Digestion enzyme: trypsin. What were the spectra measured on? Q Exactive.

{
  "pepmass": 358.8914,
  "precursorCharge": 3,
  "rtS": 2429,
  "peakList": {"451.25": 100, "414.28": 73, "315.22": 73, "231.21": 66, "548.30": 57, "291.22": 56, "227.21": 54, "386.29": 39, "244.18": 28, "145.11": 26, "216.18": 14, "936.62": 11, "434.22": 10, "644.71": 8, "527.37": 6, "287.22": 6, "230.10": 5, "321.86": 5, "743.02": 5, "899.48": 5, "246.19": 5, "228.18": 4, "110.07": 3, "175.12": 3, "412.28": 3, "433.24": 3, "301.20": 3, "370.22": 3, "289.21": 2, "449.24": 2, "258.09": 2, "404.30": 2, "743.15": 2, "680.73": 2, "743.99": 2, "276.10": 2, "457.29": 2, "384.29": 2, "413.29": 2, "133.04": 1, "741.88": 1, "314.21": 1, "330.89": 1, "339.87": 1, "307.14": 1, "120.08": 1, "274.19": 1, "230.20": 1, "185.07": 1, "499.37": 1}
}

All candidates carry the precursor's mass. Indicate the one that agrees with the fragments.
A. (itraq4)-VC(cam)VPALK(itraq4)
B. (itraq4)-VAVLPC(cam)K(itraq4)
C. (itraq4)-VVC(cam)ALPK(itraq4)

The peptide is (itraq4)-VAVLPC(cam)K(itraq4) (B).

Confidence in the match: very strong
Labelled peaks: [(451.25, "y2"), (414.28, "b3"), (315.22, "b2"), (548.30, "y3"), (291.22, "y1"), (386.29, "a3"), (244.18, "b1"), (145.11, "tag ion"), (216.18, "a1"), (434.22, "y2-NH3"), (527.37, "b4"), (287.22, "a2"), (230.10, "int PC(cam)-CO"), (433.24, "y2-H2O"), (258.09, "int PC(cam)"), (133.04, "imm(C(cam))"), (274.19, "y1-NH3"), (499.37, "a4")]